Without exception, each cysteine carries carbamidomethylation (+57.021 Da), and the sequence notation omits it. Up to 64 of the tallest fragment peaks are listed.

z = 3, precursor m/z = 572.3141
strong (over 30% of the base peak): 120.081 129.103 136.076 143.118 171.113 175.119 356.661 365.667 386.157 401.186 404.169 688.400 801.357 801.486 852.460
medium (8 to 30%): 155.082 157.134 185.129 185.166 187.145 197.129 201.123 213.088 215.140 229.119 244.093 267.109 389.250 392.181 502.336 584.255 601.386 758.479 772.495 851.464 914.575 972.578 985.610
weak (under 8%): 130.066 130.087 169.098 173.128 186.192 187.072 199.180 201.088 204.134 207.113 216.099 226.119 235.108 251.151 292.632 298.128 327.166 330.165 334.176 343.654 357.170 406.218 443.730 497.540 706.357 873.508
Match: HEHPTQALLDALTIR
Estimated confidence: 99%
Elemental formula: C75H123N23O23
Monoisotopic mass: 1713.9162 Da
Bond coverage: 9 of 14
Source protein: Aspartate carbamoyltransferase catalytic subunit (pyrB, A1B548)
Species: Paracoccus denitrificans
Precursor neutral mass: 1713.920 Da
Residues whose order the peaks leave open: H1-E2, P4-Q6, D10-A11, T13-I14
Matched peaks:
688.400  y6
401.186  b7++
801.486  y7
386.157  b3-H2O
175.119  y1
365.667  b6++
356.661  b6-H2O++
404.169  b3
801.357  b7
914.575  y8
215.140  int LT
197.129  int LT-H2O
389.250  y3
157.134  int AL-CO
267.109  b2
502.336  y4
229.119  int LD
985.610  y9
187.145  int LT-CO
201.123  int LD-CO
584.255  b5-H2O
392.181  b7-H2O++
185.129  int AL
292.632  b5-H2O++
327.166  int PTQ
187.072  int DA

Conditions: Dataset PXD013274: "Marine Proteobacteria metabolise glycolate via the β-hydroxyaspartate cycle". Organism(s): Paracoccus denitrificans PD1222. Conditions of this sample: strain: PD1222; material: cells; time: mid-exponential phase; extract: SDS lysate, tryptic peptides (SP3). The proteins were cleaved with trypsin. Acquired on Q Exactive.